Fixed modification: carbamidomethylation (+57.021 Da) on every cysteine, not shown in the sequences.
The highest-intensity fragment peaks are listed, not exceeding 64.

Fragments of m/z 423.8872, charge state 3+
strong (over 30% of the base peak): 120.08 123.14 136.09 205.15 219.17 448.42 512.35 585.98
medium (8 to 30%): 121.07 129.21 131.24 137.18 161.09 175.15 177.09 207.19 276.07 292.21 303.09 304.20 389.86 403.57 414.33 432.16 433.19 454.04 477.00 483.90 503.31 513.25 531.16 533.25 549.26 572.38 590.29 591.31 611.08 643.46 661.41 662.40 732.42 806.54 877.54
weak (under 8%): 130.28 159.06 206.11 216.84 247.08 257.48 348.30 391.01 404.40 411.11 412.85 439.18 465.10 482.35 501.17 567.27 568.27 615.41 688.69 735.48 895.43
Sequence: VFGAYAKKDEAA
P(correct): 99%
Competing matches: none in contention
Mods: none
Precursor mass error: -0.3 ppm
Intensity explained: 46%
Precursor neutral mass: 1268.640 Da
Order taken from the database: D9-E10
Peak assignments: y2 = 161.09, y5 = 533.25, y6 = 661.41, y7 = 732.42, y8 = 895.43, y8++ = 448.42, y9++ = 483.90, y10++ = 512.35, y11++ = 585.98, b2 = 247.08, b8++ = 433.19, a2 = 219.17, a3 = 276.07, imm F = 120.08, imm Y = 136.09, y6 M+1 = 662.40

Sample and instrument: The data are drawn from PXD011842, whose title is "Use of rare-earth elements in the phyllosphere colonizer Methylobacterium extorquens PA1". Organism(s): Methylorubrum extorquens PA1. The sample: strain: PA1; material: bacterial cells. Protein digestion was performed with trypsin. Instrument: Orbitrap Fusion; fragmentation: HCD. Low-resolution MS/MS; allow 0.5 m/z on fragment masses.